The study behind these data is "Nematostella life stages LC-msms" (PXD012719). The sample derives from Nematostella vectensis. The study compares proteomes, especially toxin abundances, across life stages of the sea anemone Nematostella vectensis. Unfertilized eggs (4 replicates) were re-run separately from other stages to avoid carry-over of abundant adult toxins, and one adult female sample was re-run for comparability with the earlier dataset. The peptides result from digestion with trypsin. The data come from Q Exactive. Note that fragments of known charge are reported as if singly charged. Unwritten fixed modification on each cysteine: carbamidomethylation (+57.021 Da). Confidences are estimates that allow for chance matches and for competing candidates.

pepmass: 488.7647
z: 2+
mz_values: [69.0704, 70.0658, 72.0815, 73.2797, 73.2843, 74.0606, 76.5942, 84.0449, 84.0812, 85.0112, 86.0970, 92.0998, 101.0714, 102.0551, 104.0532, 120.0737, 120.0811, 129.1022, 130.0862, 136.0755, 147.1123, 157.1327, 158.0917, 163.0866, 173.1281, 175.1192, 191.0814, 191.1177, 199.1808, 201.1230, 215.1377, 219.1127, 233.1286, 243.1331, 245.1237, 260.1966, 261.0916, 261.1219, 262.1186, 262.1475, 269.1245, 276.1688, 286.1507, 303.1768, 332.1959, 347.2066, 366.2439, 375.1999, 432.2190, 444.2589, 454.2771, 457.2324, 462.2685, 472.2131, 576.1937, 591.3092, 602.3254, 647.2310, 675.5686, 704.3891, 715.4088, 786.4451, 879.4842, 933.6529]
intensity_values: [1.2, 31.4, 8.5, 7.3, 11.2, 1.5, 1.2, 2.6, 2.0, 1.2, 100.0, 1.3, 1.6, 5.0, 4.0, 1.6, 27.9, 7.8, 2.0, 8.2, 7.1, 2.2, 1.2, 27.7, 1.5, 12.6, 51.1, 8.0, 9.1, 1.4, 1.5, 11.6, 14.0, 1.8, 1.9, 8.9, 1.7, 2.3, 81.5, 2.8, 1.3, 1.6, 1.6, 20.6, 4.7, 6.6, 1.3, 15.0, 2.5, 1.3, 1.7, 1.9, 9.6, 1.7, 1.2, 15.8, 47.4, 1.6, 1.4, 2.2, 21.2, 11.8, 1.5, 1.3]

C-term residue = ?
Arginine, R.

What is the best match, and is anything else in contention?
[Carbamyl]-FALIGEQR
Estimated confidence: strong, 90%

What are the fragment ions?
84.04 -> Imm-E-18, 86.10 -> Imm-L/I, 101.07 -> Imm-Q, 102.06 -> Imm-E, 120.08 -> Imm-F, 158.09 -> y1-17, 163.09 -> a1, 175.12 -> y1, 191.08 -> b1, 245.12 -> y4(2+), 262.12 -> b2, 286.15 -> y2-17, 303.18 -> y2, 347.21 -> a3, 375.20 -> b3, 432.22 -> y3, 472.21 -> y4-17, 602.33 -> y5, 715.41 -> y6, 786.45 -> y7

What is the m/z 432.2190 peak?
For m/z 432.2190, the assignment is y3: the last 3 residues (EQR), charge 1+.